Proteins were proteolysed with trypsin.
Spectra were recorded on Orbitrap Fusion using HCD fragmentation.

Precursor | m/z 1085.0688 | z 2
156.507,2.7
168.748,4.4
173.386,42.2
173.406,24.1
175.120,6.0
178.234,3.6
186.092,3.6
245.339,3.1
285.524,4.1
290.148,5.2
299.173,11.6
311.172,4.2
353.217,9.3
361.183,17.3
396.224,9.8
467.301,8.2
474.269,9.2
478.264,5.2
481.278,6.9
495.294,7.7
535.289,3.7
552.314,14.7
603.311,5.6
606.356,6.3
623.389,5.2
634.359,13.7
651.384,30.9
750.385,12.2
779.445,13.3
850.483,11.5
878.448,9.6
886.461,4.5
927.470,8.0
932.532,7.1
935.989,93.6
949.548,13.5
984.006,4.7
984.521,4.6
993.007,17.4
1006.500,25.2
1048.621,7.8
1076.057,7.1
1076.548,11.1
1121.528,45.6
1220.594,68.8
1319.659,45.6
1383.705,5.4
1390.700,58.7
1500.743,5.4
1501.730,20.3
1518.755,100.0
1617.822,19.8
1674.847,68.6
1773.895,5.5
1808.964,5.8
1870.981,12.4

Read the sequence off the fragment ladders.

Charge 2+ and m/z 1085.0688 put the neutral mass of the precursor at 2168.123 Da.

y-ion ladder, read starting at the C-terminus, from H2O plus a proton (19.018):
y1 175.120: +156.102 = R
y2 290.148: +115.028 = D
y3 361.183: +71.035 = A
y4 474.269: +113.086 = L/I
y5 603.311: +129.042 = E
y6 750.385: +147.074 = F
y7 878.448: +128.063 = Q
y8 1006.500: +128.052 = Q
y9 1121.528: +115.028 = D
y10 1220.594: +99.066 = V
y11 1319.659: +99.065 = V
y12 1390.700: +71.041 = A
y13 1518.755: +128.055 = Q
y14 1617.822: +99.067 = V
y15 1674.847: +57.025 = G
y17 1870.981: +196.134 = possibly P + V
Between the last y ion and the whole peptide (MH+): 298.15 = a stretch of undetermined residues

b ions in order from the N-terminus, measured from a proton (1.007):
b? 299.173: +298.166 = a stretch of undetermined residues
b? 396.224: +97.051 = P
b? 495.294: +99.070 = V
b? 552.314: +57.020 = G
b? 651.384: +99.070 = V
b? 779.445: +128.061 = Q
b? 850.483: +71.038 = A
b? 949.548: +99.065 = V
b? 1048.621: +99.073 = V
b? 1808.964: +760.343 = a stretch of undetermined residues
Remaining mass between the last b ion and MH+ - H2O: 342.16 = a stretch of undetermined residues

What the steps support is (298.166 Da)PVGVQAVVDQQFELADR; they leave the rest open. I and L are not distinguished.

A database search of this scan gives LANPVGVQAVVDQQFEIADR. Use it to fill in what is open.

LAN accounts for the 298.166 gap (calc. 298.164).
The peptide's calculated mass is 2168.123 Da.

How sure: very strong, 99%
Assignments:
1518.76	y13
935.99	y17++
1220.59	y10
1674.85	y15
1390.70	y12
1121.53	y9
1319.66	y11
651.38	b7
1006.50	y8
1501.73	y13-NH3
1617.82	y14
993.01	y18++
361.18	y3
552.31	b6
634.36	b7-NH3
949.55	b10
779.45	b8
1870.98	y17
750.39	y6
299.17	b3
850.48	b9
1076.55	p-NH3++
396.22	b4
878.45	y7
353.22	int. PVGV
474.27	y4
467.30	a5
927.47	y17-NH3++
1048.62	b11
495.29	b5
1076.06	p-H2O++
932.53	b10-NH3
481.28	int. PVGVQ
175.12	y1
1808.96	b17
603.31	y5
1773.90	y16
1500.74	y13-H2O
623.39	a7
290.15	y2
478.26	b5-NH3
984.01	y18-H2O++
311.17	int. NPV
535.29	b6-NH3